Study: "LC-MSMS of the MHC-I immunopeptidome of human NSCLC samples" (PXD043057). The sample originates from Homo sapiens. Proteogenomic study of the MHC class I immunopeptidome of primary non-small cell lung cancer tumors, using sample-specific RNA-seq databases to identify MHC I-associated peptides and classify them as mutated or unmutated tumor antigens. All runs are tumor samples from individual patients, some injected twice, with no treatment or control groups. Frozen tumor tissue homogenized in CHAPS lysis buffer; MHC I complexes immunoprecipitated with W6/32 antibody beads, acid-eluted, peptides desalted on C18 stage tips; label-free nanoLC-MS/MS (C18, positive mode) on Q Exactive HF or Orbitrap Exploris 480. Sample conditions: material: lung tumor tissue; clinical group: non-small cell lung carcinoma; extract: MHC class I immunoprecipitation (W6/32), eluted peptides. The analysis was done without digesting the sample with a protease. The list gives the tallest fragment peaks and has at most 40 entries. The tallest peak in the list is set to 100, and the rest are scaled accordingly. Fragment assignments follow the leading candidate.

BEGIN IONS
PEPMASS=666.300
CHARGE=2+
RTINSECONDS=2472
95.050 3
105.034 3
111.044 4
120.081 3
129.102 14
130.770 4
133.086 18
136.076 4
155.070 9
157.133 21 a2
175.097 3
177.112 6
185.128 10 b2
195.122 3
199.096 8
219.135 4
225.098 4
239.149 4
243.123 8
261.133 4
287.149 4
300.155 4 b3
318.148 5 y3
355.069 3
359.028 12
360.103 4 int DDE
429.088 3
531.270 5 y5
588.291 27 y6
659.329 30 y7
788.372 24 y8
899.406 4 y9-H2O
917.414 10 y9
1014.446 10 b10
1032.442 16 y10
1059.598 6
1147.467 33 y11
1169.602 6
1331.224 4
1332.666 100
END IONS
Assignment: ALDDEEAGGRPAM (99%)
PTMs: none
Calculated mass: 1330.5823 Da
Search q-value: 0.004
From protein: Heterogeneous nuclear ribonucleoprotein U (HNRNPU, Q00839)
Protein positions: 41-53